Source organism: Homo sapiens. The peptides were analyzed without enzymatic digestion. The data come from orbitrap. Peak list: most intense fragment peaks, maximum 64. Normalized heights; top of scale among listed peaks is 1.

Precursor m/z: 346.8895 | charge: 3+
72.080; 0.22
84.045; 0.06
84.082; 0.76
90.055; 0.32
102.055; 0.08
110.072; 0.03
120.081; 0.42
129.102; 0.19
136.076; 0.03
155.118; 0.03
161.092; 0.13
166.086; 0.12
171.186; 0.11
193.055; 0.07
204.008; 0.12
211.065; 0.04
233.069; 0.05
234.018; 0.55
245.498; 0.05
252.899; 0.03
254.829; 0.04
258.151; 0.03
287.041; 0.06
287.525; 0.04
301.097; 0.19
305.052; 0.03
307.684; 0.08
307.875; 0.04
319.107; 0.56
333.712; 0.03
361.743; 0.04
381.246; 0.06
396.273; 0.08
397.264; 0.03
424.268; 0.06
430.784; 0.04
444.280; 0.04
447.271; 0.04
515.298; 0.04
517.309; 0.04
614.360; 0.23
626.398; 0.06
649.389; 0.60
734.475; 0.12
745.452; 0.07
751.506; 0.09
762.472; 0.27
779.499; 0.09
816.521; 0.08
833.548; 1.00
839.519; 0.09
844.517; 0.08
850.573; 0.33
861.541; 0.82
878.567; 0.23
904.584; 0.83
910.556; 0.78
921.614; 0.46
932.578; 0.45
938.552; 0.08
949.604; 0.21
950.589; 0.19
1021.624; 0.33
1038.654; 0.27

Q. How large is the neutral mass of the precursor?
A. Take the m/z, subtract 1.00728, multiply what remains by 3, and you get 1037.647 Da.

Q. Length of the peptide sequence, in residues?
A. It has 9 residues.

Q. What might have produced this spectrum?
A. {"KQRPRLVAA": 0.99}

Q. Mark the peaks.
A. 90.055 [y1+], 161.092 [y2+], 626.398 [y6+], 910.556 [y8+], 333.712 [b5++], 779.499 [b6+], 878.567 [b7+], 949.604 [b8+], 447.271 [y8-NH3++], 649.389 [b5-NH3+], 762.472 [b6-NH3+], 381.246 [b6-H2O++], 861.541 [b7-NH3+], 430.784 [b7-H2O++], 932.578 [b8-NH3+], 751.506 [a6+], 850.573 [a7+], 921.614 [a8+], 1038.654 [precursor+], 72.080 [immonium V], 84.045 [immonium Q-NH3], 84.082 [immonium K-NH3]

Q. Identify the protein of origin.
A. Protein ecdysoneless homolog (ECD, O95905), residues 222 to 230.

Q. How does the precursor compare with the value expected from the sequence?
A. Against the calculated m/z of 346.8892, the error is +0.8 ppm.